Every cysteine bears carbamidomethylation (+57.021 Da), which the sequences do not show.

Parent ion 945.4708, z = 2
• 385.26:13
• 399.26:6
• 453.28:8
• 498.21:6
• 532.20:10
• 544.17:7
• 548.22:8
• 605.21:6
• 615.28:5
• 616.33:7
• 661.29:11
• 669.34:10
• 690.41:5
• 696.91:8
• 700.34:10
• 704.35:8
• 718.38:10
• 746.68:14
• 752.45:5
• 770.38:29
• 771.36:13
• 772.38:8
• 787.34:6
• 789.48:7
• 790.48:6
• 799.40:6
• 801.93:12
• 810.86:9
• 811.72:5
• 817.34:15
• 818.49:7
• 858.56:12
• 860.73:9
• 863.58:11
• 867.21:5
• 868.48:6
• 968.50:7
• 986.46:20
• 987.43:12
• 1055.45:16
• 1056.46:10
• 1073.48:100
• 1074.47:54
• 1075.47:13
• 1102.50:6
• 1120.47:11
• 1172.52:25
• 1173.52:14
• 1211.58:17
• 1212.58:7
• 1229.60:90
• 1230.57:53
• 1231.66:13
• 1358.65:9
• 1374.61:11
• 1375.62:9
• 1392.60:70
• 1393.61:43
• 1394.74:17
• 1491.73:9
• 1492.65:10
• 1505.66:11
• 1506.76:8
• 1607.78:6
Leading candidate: IGVEVYGVSTDTHFTHK (confidence 50%); alternatively LGVEVYGVSTDTHFTHK (confidence 50%)
Fragment assignments (best match): 385.26: y3, 399.26: b4, 498.21: b5, 532.20: y4, 615.28: y11++, 661.29: b6, 669.34: y5, 690.41: a7, 696.91: y12++, 700.34: b7-H2O, 718.38: b7, 746.68: y13++, 752.45: y6-H2O, 770.38: y6, 771.36: y6 isotope, 789.48: a8, 799.40: b8-H2O, 801.93: y14-H2O++, 810.86: y14++, 817.34: b8, 818.49: b8 isotope, 860.73: y15++, 868.48: y7-NH3, 968.50: y8-H2O, 986.46: y8, 987.43: y8 isotope, 1055.45: y9-H2O, 1073.48: y9, 1074.47: y9 isotope, 1102.50: b11-H2O, 1120.47: b11, 1172.52: y10, 1173.52: y10 isotope, 1211.58: y11-H2O, 1229.60: y11, 1230.57: y11 isotope, 1358.65: b13, 1374.61: y12-H2O, 1392.60: y12, 1393.61: y12 isotope, 1491.73: y13, 1492.65: y13 isotope, 1505.66: b14, 1506.76: b14 isotope

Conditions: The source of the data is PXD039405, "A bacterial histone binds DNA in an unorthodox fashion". Conditions of this sample: organism: Bdellovibrio bacteriovorus; material: cells; extract: sucrose gradient top fraction (soluble cytosolic proteins); method: LTQ Orbitrap Velos, CID, 120 min stepped gradient. The protein sample was treated with trypsin for digestion. Which fragmentation method? CID. Expect fragment mass errors of up to 0.5 m/z.